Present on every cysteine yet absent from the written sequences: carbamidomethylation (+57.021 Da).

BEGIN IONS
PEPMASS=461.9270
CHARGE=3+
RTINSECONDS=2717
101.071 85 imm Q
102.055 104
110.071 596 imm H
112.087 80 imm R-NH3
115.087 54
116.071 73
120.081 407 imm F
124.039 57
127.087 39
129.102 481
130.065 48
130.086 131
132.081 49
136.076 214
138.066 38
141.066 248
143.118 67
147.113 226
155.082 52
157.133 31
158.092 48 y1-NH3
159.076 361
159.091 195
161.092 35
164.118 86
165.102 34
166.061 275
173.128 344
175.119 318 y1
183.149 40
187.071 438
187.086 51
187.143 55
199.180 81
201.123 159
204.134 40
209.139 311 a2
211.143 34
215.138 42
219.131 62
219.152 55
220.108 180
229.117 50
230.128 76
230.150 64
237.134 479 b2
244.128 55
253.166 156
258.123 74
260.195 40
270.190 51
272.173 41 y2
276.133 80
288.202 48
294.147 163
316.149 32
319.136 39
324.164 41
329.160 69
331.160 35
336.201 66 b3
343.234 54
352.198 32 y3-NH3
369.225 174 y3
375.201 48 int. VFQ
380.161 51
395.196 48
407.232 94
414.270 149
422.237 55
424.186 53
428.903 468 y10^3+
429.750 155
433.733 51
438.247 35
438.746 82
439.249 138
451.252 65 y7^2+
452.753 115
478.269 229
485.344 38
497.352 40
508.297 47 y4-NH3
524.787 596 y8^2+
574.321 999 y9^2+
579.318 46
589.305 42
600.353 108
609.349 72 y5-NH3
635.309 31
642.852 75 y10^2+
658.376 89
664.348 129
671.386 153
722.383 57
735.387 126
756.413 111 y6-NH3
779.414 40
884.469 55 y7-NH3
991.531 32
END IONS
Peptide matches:
1. VHVFQFTRPPR (0.99)
Mods: none
Chemical formula: C65H98N20O14
Calculated mass: 1382.7571 Da
Explained intensity: 40%
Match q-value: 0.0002
Observed mass: 1382.759 Da
Order not fixed by the main ion series: Q5-R8
Likely co-fragmented peptide: GEAWALM[+15.9949]K [z=2] - y1 147.113; b2 187.071; y2 294.147; y3 407.232; y4 478.269; y5 664.348; y6 735.387

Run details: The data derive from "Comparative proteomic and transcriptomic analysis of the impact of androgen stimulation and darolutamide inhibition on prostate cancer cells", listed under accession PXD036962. The sample is from Homo sapiens. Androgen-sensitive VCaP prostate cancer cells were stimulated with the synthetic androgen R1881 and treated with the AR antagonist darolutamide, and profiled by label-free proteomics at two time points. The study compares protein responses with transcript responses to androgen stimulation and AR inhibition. Protease for the digest: trypsin. Instrument: Q Exactive Plus (fragmentation by HCD).